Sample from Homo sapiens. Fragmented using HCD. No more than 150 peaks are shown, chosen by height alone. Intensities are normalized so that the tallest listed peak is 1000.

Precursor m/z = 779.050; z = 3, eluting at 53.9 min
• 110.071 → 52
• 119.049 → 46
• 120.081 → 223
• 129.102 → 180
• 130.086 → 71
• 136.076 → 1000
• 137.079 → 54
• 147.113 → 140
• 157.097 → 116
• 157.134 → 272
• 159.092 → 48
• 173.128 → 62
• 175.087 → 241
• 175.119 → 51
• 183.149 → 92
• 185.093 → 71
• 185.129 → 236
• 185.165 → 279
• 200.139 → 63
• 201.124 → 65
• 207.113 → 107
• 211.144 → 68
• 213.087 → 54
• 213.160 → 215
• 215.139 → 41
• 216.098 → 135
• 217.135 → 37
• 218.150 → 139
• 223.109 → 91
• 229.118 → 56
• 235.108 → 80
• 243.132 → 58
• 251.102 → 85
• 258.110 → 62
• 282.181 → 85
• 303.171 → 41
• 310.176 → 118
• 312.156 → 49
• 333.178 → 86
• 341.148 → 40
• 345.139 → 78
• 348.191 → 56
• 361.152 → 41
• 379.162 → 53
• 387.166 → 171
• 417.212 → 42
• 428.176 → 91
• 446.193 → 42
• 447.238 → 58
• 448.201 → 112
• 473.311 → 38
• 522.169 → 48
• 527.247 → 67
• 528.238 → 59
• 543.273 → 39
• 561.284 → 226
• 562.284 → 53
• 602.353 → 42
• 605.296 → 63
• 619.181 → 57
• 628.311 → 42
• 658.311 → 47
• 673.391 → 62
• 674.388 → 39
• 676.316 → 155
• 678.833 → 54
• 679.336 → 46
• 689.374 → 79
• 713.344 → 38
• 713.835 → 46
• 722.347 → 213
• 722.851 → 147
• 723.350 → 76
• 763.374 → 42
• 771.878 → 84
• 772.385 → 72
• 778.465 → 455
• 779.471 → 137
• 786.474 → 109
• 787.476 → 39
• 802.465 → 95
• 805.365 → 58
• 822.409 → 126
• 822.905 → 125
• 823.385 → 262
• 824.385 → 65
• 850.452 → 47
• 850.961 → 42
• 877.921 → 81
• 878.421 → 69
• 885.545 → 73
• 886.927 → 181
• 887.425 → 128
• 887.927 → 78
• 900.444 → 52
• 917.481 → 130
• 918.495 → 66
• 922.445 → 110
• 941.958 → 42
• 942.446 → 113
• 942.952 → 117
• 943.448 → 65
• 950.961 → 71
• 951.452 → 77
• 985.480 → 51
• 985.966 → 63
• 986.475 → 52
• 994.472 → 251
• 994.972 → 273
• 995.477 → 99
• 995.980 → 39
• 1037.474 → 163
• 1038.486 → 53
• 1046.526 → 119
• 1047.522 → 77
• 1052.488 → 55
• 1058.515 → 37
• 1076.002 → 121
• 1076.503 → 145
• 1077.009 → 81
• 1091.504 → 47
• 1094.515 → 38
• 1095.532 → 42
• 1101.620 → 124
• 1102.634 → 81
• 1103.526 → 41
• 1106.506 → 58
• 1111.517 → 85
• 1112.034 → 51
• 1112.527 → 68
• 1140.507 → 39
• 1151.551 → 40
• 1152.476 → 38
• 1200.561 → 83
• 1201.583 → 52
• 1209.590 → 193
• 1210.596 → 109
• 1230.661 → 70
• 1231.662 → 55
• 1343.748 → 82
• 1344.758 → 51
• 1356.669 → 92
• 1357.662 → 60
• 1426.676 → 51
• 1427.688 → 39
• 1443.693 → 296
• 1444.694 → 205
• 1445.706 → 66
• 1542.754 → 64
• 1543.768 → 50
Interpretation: LAYSQETVSFYEDLKNHYK (prob. 99%)
Elemental formula: C107H155N25O34; Theoretical neutral mass: 2334.1168 Da; Intensity explained: 60%; Source protein: Multiple inositol polyphosphate phosphatase 1 (MINPP1, Q9UNW1); Residues: 445-463; Taxon: Homo sapiens; Observed mass: 2334.128 Da; Order not shown by the fragments: none
Labelled peaks: immonium H = 110.071, immonium F = 120.081, y1-H2O = 129.102, y1-NH3 = 130.086, immonium Y = 136.076, immonium Y isotope = 137.079, y1 = 147.113, a2 = 157.134, internal TV-CO = 173.128, b2 = 185.129, internal TV = 201.124, internal AY-CO = 207.113, internal SQ = 216.098, internal YS-CO = 223.109, internal DL = 229.118, internal AY = 235.108, internal YS = 251.102, internal QE = 258.110, y2 = 310.176, internal SQE = 345.139, b3 = 348.191, internal YSQ-H2O = 361.152, internal YSQ = 379.162, b4-H2O = 417.212, y3 = 447.238, y4 = 561.284, y4 isotope = 562.284, y9++ = 605.296, y10++ = 678.833, y10++ isotope = 679.336, y5 = 689.374, y11-H2O++ = 713.344, y11-NH3++ = 713.835, y11++ = 722.347, y11++ isotope = 722.851, y11++ 2nd isotope = 723.350, y12-NH3++ = 763.374, y12++ = 771.878, y12++ isotope = 772.385, y6 = 802.465, y13++ = 822.409, y13++ isotope = 822.905, y14-H2O++ = 877.921, y14-H2O++ isotope = 878.421, y14++ = 886.927, y14++ isotope = 887.425, y14++ 2nd isotope = 887.927, y7-NH3 = 900.444, y7 = 917.481, y15-H2O++ = 941.958, y15-NH3++ = 942.446, y15-NH3++ isotope = 942.952, y15-NH3++ 2nd isotope = 943.448, y15++ = 950.961, y16-H2O++ = 985.480, y16-NH3++ = 985.966, y16-NH3++ isotope = 986.475, y16++ = 994.472, y16++ isotope = 994.972, y16++ 2nd isotope = 995.477, y16++ 3rd isotope = 995.980, y8 = 1046.526, y8 isotope = 1047.522, y17++ = 1076.002, y17++ isotope = 1076.503, y17++ 2nd isotope = 1077.009, y18++ = 1111.517, y9 = 1209.590, y9 isotope = 1210.596, y10 = 1356.669, y10 isotope = 1357.662, y11-NH3 = 1426.676, y11-NH3 isotope = 1427.688, y11 = 1443.693, y11 isotope = 1444.694, y11 2nd isotope = 1445.706, y12 = 1542.754, y12 isotope = 1543.768